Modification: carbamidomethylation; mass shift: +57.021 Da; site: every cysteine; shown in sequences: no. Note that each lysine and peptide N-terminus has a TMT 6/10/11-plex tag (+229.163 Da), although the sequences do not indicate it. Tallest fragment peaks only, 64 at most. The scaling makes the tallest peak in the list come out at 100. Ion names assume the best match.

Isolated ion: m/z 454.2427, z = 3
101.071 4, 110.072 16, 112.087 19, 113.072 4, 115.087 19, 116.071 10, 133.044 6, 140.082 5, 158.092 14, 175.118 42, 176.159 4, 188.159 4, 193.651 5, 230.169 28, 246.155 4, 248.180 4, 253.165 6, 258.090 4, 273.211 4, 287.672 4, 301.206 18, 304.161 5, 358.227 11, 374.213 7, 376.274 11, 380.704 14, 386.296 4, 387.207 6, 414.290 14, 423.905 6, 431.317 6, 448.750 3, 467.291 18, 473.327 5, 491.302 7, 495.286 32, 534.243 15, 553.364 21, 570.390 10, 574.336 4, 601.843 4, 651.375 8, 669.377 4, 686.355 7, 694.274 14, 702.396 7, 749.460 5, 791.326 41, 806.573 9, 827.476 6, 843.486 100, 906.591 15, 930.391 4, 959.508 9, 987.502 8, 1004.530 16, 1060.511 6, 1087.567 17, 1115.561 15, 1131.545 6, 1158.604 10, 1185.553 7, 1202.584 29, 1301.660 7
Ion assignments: imm. Q 101.071, imm. R-NH3 112.087, imm. C(cam) 133.044, y1-NH3 158.092, y1 175.118, tag ion 230.169, y2 246.155, a1 273.211, b1 301.206, y3 374.213, a2 386.296, b2 414.290, y4 534.243, b3-NH3 553.364, b3 570.390, y5 694.274, y6 791.326, b5 827.476, y7-NH3 930.391, a6 959.508, b6 987.502, y8 1060.511, a7 1087.567, b7 1115.561
Potential peptides:
  AIRPCCQAR 99%
Mods: only the fixed ones | Formula: C52[13C]4H98N19[15N]O15S2 | Calculated monoisotopic mass: 1359.7066 Da | Precursor mass error: -0.3 ppm | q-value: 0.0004 | Source protein: RNA helicase (NEMVEDRAFT_v1g236625, A7RTJ5) | Protein positions: 63-71 | Species: Nematostella vectensis | Precursor neutral mass: 1359.706 Da | Order not shown by the fragments: none

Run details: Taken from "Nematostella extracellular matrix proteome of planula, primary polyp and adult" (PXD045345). Sample origin: Nematostella vectensis. Recorded for this sample: material: decellularized mesoglea (extracellular matrix). Proteins were proteolysed with trypsin. Acquired on Q Exactive.